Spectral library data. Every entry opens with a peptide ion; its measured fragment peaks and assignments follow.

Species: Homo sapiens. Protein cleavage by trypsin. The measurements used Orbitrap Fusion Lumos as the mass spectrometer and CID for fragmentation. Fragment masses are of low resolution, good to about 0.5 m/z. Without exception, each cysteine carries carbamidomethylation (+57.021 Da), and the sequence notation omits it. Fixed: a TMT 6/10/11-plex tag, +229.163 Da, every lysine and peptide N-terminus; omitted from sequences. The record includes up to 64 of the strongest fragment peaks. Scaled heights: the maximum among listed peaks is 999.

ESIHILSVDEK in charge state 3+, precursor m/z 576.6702
m/z: 920.49; Int: 214
m/z: 919.53; Int: 141 = y6
m/z: 891.48; Int: 58
m/z: 855.59; Int: 36
m/z: 810.44; Int: 38
m/z: 809.46; Int: 47
m/z: 808.44; Int: 48
m/z: 807.42; Int: 352
m/z: 806.41; Int: 396 = y5
m/z: 789.43; Int: 32
m/z: 788.48; Int: 29 = y5-H2O
m/z: 770.08; Int: 34
m/z: 720.40; Int: 123 = y4 iso1
m/z: 719.40; Int: 204 = y4
m/z: 697.39; Int: 129
m/z: 696.38; Int: 174 = b4
m/z: 677.46; Int: 230
m/z: 676.72; Int: 38
m/z: 664.26; Int: 27
m/z: 663.33; Int: 34
m/z: 643.47; Int: 34
m/z: 627.74; Int: 28
m/z: 622.35; Int: 33
m/z: 621.31; Int: 326 = y3 iso1
m/z: 620.35; Int: 632 = y3
m/z: 612.91; Int: 400
m/z: 612.29; Int: 100 = b9++
m/z: 603.57; Int: 30
m/z: 595.01; Int: 51
m/z: 594.36; Int: 58
m/z: 571.03; Int: 178 = prec-H2O+++
m/z: 567.89; Int: 30
m/z: 565.08; Int: 135
m/z: 560.45; Int: 85
m/z: 559.39; Int: 139 = b3
m/z: 556.10; Int: 32
m/z: 555.19; Int: 84 = b8++
m/z: 548.17; Int: 59
m/z: 546.40; Int: 562
m/z: 545.77; Int: 208 = b8-H2O++
m/z: 542.22; Int: 33
m/z: 541.21; Int: 62
m/z: 532.41; Int: 50
m/z: 524.38; Int: 54
m/z: 523.33; Int: 42
m/z: 517.20; Int: 78
m/z: 513.41; Int: 28
m/z: 508.31; Int: 33
m/z: 506.39; Int: 133
m/z: 505.52; Int: 739 = b7++
m/z: 496.66; Int: 739
m/z: 475.40; Int: 61
m/z: 462.91; Int: 45
m/z: 462.05; Int: 810 = b6++
m/z: 447.99; Int: 131
m/z: 406.24; Int: 52
m/z: 405.46; Int: 999 = b5++
m/z: 391.45; Int: 48
m/z: 377.27; Int: 98
m/z: 376.29; Int: 221 = y1
m/z: 355.05; Int: 163
m/z: 349.80; Int: 33
m/z: 348.90; Int: 832 = b4++
m/z: 334.91; Int: 53
How sure: 0.99

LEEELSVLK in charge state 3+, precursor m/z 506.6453
m/z: 1029.57; Int: 46 = b7
m/z: 931.46; Int: 12 = b6 iso1
m/z: 930.50; Int: 51 = b6
m/z: 913.48; Int: 55 = b6-H2O iso1
m/z: 912.50; Int: 285 = b6-H2O
m/z: 911.85; Int: 14
m/z: 843.45; Int: 51 = b5
m/z: 759.58; Int: 36
m/z: 731.39; Int: 12 = b4 iso1
m/z: 730.39; Int: 90 = b4
m/z: 712.40; Int: 10
m/z: 675.39; Int: 27 = y4
m/z: 637.32; Int: 10
m/z: 601.39; Int: 14 = b3
m/z: 588.43; Int: 38
m/z: 572.85; Int: 14
m/z: 571.90; Int: 823 = b8++
m/z: 562.88; Int: 20
m/z: 515.37; Int: 288 = b7++
m/z: 500.69; Int: 22 = prec-H2O+++
m/z: 497.63; Int: 20
m/z: 494.67; Int: 20
m/z: 492.34; Int: 31
m/z: 490.34; Int: 92 = y2 iso1
m/z: 489.39; Int: 999 = y2
m/z: 488.64; Int: 30
m/z: 471.32; Int: 14
m/z: 465.85; Int: 120 = b6++
m/z: 456.85; Int: 627 = b6-H2O++
m/z: 441.22; Int: 11
m/z: 422.33; Int: 53 = b5++
m/z: 413.24; Int: 18
m/z: 377.24; Int: 44 = y1 iso1
m/z: 376.32; Int: 613 = y1
m/z: 375.33; Int: 13
m/z: 338.29; Int: 31 = y4++
m/z: 294.77; Int: 27 = y3++
m/z: 245.18; Int: 12
How sure: 0.99

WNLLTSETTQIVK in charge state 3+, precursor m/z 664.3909
m/z: 1174.57; Int: 20
m/z: 1073.51; Int: 39 = b7
m/z: 951.43; Int: 14
m/z: 894.34; Int: 22
m/z: 893.40; Int: 32
m/z: 892.45; Int: 18
m/z: 857.46; Int: 37 = b5
m/z: 808.59; Int: 336 = b12++
m/z: 799.48; Int: 20
m/z: 795.34; Int: 21
m/z: 794.38; Int: 57
m/z: 793.37; Int: 43
m/z: 770.62; Int: 21
m/z: 761.48; Int: 19
m/z: 759.04; Int: 999 = b11++
m/z: 756.46; Int: 36 = b4
m/z: 750.34; Int: 35
m/z: 749.69; Int: 47
m/z: 745.09; Int: 28
m/z: 717.45; Int: 16 = y4 iso1
m/z: 716.43; Int: 42 = y4
m/z: 702.44; Int: 146 = b10++
m/z: 693.50; Int: 90 = b10-H2O++
m/z: 687.15; Int: 27
m/z: 684.38; Int: 29
m/z: 655.37; Int: 20
m/z: 652.51; Int: 186
m/z: 648.25; Int: 16
m/z: 647.49; Int: 19
m/z: 646.51; Int: 32
m/z: 644.64; Int: 19 = b3 iso1
m/z: 643.50; Int: 48 = b3
m/z: 638.40; Int: 51 = b9++
m/z: 629.99; Int: 49
m/z: 629.36; Int: 190 = b9-H2O++
m/z: 621.55; Int: 27
m/z: 620.39; Int: 110
m/z: 619.33; Int: 27
m/z: 618.36; Int: 56 = y9++
m/z: 616.96; Int: 31
m/z: 610.92; Int: 14
m/z: 599.95; Int: 40
m/z: 599.22; Int: 30
m/z: 590.44; Int: 21
m/z: 589.38; Int: 21 = y3 iso1
m/z: 588.45; Int: 154 = y3
m/z: 587.71; Int: 94 = b8++
m/z: 578.92; Int: 19
m/z: 570.39; Int: 14
m/z: 541.43; Int: 25
m/z: 540.57; Int: 50
m/z: 539.38; Int: 18
m/z: 537.30; Int: 18
m/z: 528.31; Int: 21 = b7-H2O++
m/z: 521.07; Int: 16
m/z: 520.25; Int: 19
m/z: 476.27; Int: 87 = y2 iso1
m/z: 475.35; Int: 607 = y2
m/z: 474.30; Int: 21
m/z: 466.93; Int: 17
m/z: 451.23; Int: 30
m/z: 377.27; Int: 22 = y1 iso1
m/z: 376.29; Int: 226 = y1
m/z: 375.27; Int: 17
How sure: 0.99

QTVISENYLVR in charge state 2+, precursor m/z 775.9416
m/z: 1396.71; Int: 60
m/z: 1395.69; Int: 68
m/z: 1394.72; Int: 61
m/z: 1393.68; Int: 110
m/z: 1392.65; Int: 93
m/z: 1376.67; Int: 86 = b10
m/z: 1321.65; Int: 52
m/z: 1277.60; Int: 58 = b9
m/z: 1194.49; Int: 19 = y10 iso1
m/z: 1193.60; Int: 238 = y10
m/z: 1175.55; Int: 32 = y10-H2O
m/z: 1164.49; Int: 49 = b8
m/z: 1092.62; Int: 103 = y9
m/z: 1019.84; Int: 18
m/z: 1001.46; Int: 75 = b7
m/z: 994.45; Int: 16 = y8 iso1
m/z: 993.47; Int: 183 = y8
m/z: 977.59; Int: 103
m/z: 965.50; Int: 15
m/z: 913.58; Int: 80
m/z: 887.48; Int: 94 = b6
m/z: 880.45; Int: 119 = y7
m/z: 869.52; Int: 34 = b6-H2O
m/z: 856.44; Int: 57
m/z: 855.42; Int: 42
m/z: 793.33; Int: 22 = y6
m/z: 767.11; Int: 235 = prec-H2O++
m/z: 760.67; Int: 53
m/z: 758.39; Int: 65 = b5
m/z: 754.91; Int: 33
m/z: 753.96; Int: 94
m/z: 752.45; Int: 17
m/z: 750.49; Int: 22
m/z: 745.88; Int: 27
m/z: 745.24; Int: 21
m/z: 743.95; Int: 999
m/z: 740.37; Int: 20 = b5-H2O
m/z: 735.85; Int: 39
m/z: 734.92; Int: 19
m/z: 729.65; Int: 14
m/z: 726.72; Int: 26
m/z: 722.46; Int: 24
m/z: 713.26; Int: 21
m/z: 712.51; Int: 20
m/z: 679.56; Int: 17
m/z: 671.40; Int: 140 = b4
m/z: 664.40; Int: 135 = y5
m/z: 643.59; Int: 15
m/z: 630.47; Int: 14
m/z: 618.46; Int: 19
m/z: 582.81; Int: 89
m/z: 574.32; Int: 188
m/z: 558.33; Int: 101 = b3
m/z: 540.33; Int: 29 = b3-H2O
m/z: 530.28; Int: 17 = a3
m/z: 514.32; Int: 30
m/z: 489.35; Int: 23
m/z: 459.23; Int: 75 = b2
m/z: 428.42; Int: 56
m/z: 415.21; Int: 15
m/z: 376.23; Int: 29
m/z: 358.20; Int: 95 = b1
m/z: 330.20; Int: 34 = a1
m/z: 230.21; Int: 21
How sure: 0.99